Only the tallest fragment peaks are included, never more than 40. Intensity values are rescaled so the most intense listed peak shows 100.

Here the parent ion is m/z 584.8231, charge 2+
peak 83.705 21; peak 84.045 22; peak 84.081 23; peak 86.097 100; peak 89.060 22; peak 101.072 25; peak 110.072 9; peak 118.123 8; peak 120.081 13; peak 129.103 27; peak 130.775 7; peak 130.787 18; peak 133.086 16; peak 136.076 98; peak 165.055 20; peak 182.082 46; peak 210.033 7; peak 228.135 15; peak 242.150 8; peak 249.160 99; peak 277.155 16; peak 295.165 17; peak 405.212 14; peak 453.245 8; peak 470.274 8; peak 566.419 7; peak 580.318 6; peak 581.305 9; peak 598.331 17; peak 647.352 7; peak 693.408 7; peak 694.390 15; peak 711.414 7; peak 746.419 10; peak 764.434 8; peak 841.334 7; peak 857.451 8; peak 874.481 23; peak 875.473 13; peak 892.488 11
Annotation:
L/I immonium	86.097
a2+	249.160
Y immonium	136.076
y1+	182.082
Q immonium	101.072
K-NH3 immonium	84.081
b7+	874.481
Q-NH3 immonium	84.045
y2+	295.165
b2+	277.155
internal VQ	228.135
b3+	405.212
y7-NH3+	875.473
y7+	892.488
b6+	746.419
b7-NH3+	857.451
y6+	764.434
internal IQ	242.150
internal QKNV	470.274
b5+	647.352
Possible identities:
1. YIQKNVQLY (high, 99%)
Monoisotopic mass: 1167.6288 Da | Explained intensity: 69% | Cleavages seen: 6 of 8 | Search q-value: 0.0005 | Protein match: Proteasome subunit beta type-2 (PSMB2, P49721)

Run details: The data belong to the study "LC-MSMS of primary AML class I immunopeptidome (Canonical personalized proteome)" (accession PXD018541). Derived from Homo sapiens. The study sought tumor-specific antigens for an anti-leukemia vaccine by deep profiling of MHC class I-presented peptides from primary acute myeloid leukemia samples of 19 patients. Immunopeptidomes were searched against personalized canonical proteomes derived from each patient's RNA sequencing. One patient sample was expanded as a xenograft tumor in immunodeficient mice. The sample: material: leukemic blasts; clinical group: acute myeloid leukemia; extract: MHC class I peptides. The peptides under study were measured in the absence of a protease digestion step. These spectra were measured on Q Exactive HF.